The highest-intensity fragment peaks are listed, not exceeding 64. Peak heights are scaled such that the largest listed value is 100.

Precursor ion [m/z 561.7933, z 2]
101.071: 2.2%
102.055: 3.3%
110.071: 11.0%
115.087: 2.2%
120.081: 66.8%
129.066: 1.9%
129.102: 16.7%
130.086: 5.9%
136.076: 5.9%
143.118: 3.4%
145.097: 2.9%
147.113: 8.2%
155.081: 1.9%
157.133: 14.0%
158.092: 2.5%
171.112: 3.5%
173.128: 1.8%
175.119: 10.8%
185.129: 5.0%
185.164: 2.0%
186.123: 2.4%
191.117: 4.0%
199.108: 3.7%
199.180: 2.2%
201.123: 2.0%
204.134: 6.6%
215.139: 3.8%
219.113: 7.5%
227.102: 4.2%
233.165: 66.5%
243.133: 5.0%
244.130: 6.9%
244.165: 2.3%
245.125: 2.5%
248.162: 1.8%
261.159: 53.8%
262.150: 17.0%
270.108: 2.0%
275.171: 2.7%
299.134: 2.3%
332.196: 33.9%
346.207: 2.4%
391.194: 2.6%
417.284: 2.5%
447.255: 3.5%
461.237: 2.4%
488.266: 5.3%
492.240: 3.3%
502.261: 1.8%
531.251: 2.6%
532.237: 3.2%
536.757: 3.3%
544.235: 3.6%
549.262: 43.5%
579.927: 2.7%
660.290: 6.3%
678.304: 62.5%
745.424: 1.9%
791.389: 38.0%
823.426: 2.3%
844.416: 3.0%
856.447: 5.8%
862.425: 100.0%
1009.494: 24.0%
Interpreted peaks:
m/z 862.425: y8
m/z 120.081: F immonium
m/z 233.165: a2
m/z 678.304: y6
m/z 261.159: b2
m/z 549.262: y5
m/z 791.389: y7
m/z 332.196: b3
m/z 1009.494: y9
m/z 262.150: y2
m/z 157.133: int AI-CO
m/z 175.119: y1
m/z 219.113: int FA
m/z 660.290: y6-H2O
m/z 243.133: int IE
m/z 185.129: int AI
m/z 191.117: int FA-CO
m/z 215.139: int IE-CO
m/z 102.055: E immonium
m/z 492.240: y4
m/z 532.237: y5-NH3
m/z 844.416: y8-H2O
m/z 531.251: y5-H2O
m/z 391.194: y3
m/z 158.092: y1-NH3
m/z 245.125: y2-NH3
m/z 461.237: int FAIE
Proposed peptide: IFAIEGTESR
P(correct): 0.99
Elemental formula: C49H79N13O17; Monoisotopic mass: 1121.5717 Da; Precursor mass error: +0.3 ppm; Bond coverage: 9 of 9; Protein: Integrin alpha-D (Itgad, Q3V0T4); Taxon: Mus musculus; Order not fixed by the main ion series: none

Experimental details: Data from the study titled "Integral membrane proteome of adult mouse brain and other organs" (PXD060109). The sample derives from Mus musculus. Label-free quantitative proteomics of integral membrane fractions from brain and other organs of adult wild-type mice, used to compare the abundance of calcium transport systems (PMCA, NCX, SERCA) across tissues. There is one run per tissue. Experimental condition: genotype: wild type; material: spleen; extract: integral membrane fraction (carbonate-extracted); time: adult. The protease here was trypsin.